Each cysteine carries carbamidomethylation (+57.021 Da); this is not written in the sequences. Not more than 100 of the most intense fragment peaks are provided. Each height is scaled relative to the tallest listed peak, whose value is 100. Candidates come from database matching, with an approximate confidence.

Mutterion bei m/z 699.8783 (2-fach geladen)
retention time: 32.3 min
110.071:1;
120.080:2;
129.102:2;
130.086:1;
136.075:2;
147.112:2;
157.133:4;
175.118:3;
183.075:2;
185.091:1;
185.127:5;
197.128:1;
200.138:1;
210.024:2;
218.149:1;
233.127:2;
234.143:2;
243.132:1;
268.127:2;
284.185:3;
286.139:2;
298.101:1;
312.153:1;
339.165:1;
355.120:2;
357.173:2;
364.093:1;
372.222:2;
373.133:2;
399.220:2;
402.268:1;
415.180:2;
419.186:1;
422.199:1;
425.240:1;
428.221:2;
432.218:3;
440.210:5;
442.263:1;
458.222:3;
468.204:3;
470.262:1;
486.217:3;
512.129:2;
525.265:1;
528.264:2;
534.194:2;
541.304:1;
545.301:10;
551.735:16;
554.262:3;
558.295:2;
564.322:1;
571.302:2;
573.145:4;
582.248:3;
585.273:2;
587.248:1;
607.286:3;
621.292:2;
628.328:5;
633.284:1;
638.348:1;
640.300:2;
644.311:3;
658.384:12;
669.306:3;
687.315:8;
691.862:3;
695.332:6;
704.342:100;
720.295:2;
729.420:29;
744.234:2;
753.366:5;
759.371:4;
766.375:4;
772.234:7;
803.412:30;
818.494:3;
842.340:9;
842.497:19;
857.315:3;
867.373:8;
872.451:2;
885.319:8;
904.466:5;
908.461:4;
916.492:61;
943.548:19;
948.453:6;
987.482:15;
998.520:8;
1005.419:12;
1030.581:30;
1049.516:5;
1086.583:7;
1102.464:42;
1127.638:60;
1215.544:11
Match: EAAPSTLALLQER
Chance of being right: 99%
Modified residues: none | Chemical formula: C60H103N17O21 | Monoisotopic mass: 1397.7514 Da | Error: -6.7 ppm | Matched intensity: 28% | Cleavages seen: 9 of 12 | Residues whose order the peaks leave open: E1-A3, Q11-E12
Ions assigned: 175.118 y1 | 183.075 b2-18 | 268.127 internal PST-18 | 286.139 internal PST | 357.173 internal APST | 399.220 internal PSTL | 432.218 y3 | 470.262 internal PSTLA | 545.301 y4 | 564.322 y10^2+ | 658.384 y5 | 729.420 y6 | 842.497 y7 | 943.548 y8 | 1030.581 y9 | 1127.638 y10

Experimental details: The sample was taken from Polytomella sp. SAG 198.80. The sample: strain: SAG 198.80; material: cells; medium: HAP medium with acetate (1 gC/L); time: exponential growth phase. The digest was prepared with trypsin. MS/MS acquired on Q Exactive HF.